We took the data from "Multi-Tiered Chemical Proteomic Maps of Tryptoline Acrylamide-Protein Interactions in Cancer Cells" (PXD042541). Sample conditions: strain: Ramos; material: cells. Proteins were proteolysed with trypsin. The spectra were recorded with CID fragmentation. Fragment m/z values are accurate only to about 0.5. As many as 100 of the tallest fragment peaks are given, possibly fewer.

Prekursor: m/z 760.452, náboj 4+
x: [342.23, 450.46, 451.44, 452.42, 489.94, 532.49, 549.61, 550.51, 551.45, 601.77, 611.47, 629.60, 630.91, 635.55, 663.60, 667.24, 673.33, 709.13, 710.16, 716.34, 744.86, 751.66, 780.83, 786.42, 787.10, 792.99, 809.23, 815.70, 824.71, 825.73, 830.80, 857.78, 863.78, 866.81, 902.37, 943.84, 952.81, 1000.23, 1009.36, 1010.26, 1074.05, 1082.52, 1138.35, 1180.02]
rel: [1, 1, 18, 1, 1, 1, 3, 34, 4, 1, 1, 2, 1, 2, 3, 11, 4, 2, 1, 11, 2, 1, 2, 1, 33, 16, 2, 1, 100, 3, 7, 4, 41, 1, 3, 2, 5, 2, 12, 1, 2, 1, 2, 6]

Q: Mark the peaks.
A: 451.44 y1, 550.51 y2, 663.60 y3, 709.13 b7^2, 744.86 b8^2, 902.37 b11^2, 952.81 b12^2, 1009.36 b13^2, 857.78 b10-H2O^2, 452.42 y1 iso1, 551.45 y2 iso1

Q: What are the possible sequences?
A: (tmtpro)-LQK(tmtpro)PVEIAEDATLEETLVK(tmtpro)
Estimated confidence: high

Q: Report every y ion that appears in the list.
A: y1, y2 and y3.

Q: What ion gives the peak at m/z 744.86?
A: m/z 744.86: b8^2, the first 8 residues (LQKPVEIA), charge 2+.

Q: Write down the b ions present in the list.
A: b7, b8, b11, b12 and b13.